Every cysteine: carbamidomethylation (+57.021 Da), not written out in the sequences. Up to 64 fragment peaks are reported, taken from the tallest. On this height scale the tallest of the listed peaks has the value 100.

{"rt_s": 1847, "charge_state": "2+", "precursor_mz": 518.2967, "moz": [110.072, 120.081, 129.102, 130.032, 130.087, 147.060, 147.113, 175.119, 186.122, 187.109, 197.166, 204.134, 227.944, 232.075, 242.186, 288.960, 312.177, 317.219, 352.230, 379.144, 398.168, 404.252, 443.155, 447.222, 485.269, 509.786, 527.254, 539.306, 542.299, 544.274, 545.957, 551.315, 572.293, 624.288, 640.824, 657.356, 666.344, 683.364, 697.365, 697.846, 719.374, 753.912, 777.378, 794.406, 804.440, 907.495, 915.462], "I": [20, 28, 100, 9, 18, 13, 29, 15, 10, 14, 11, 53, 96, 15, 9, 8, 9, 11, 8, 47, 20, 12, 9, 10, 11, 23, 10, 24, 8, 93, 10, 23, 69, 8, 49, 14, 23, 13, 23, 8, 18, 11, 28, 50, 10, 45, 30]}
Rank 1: KLQDFSLGK - 0.99
Elemental formula: C47H78N12O14 | Calculated mass: 1034.5760 Da | Intensity explained: 43% | Cleavages seen: 8 of 8 | Organism: Heterocephalus glaber | Precursor neutral mass: 1034.579 Da | Order not fixed by the main ion series: none
Assignments:
ion	m/z
immonium F	120.08
y1-H2O	129.10
y1-NH3	130.09
y1	147.11
y2-H2O	186.12
y2-NH3	187.11
y2	204.13
b2	242.19
y3	317.22
b3-H2O	352.23
y4	404.25
b4	485.27
parent-NH3 2+	509.79
y5	551.32
y6	666.34
b6	719.37
y7-NH3	777.38
y7	794.41
y8	907.50

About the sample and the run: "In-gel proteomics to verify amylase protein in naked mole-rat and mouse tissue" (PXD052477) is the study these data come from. The study covers Mus musculus and Heterocephalus glaber. Digested with trypsin. Instrument and fragmentation method: Orbitrap Exploris 480, HCD.